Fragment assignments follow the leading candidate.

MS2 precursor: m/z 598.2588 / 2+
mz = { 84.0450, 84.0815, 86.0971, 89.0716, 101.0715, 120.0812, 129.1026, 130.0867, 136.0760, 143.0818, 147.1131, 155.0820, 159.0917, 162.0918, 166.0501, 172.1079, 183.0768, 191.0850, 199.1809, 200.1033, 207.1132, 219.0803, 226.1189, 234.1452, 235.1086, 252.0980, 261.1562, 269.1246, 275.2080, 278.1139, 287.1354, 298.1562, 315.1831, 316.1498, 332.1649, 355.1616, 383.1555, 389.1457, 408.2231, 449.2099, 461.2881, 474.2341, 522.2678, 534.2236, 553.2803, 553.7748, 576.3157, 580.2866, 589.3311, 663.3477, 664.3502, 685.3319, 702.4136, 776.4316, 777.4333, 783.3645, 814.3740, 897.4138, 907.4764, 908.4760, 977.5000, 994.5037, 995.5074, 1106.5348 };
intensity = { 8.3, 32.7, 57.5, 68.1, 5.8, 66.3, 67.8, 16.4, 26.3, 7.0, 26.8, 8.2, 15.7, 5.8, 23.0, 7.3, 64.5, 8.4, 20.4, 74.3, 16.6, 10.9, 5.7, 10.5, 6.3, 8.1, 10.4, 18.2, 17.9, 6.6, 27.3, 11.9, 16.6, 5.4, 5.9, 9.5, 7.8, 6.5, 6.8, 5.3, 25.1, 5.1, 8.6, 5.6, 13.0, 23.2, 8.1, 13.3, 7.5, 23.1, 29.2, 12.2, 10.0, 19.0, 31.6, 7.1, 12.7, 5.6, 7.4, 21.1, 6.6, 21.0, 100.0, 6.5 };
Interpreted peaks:
147.1131	y1
261.1562	y2
408.2231	y3
522.2678	y4
685.3319	y5
814.3740	y6
235.1086	b2
129.1026	y1-H2O
130.0867	y1-NH3
897.4138	y7-CH4SO
207.1132	a2
84.0450	imm E-H2O
84.0815	imm K-NH3
120.0812	imm F
136.0760	imm Y
Shortlist:
1. FSM[Oxidation]EYNFNK (99%)
Mods: oxidation on M3; Molecular formula: C54H74N12O17S; Monoisotopic mass: 1194.5016 Da; Share of listed intensity explained: 26%; Cleavages seen: 7 of 8; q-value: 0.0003; From protein: TonB-dependent receptor (PBR_0283, D8DV04); Species: Segatella baroniae; Observed mass: 1194.503 Da
Probably mixed in: AQSMLSDWKK/2 at m/z 597.30, with b2 200.1033, y2 275.2080, b3 287.1354, y3 461.2881, y4 576.3157, y5 663.3477, y6 776.4316, y7 907.4764, y8 994.5037

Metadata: This one is from Segatella baroniae B14. Conditions of this sample: strain: B14; material: cells; medium: M2-B. Protein cleavage by trypsin. The instrument in this experiment was Q Exactive HF; ions were fragmented by HCD.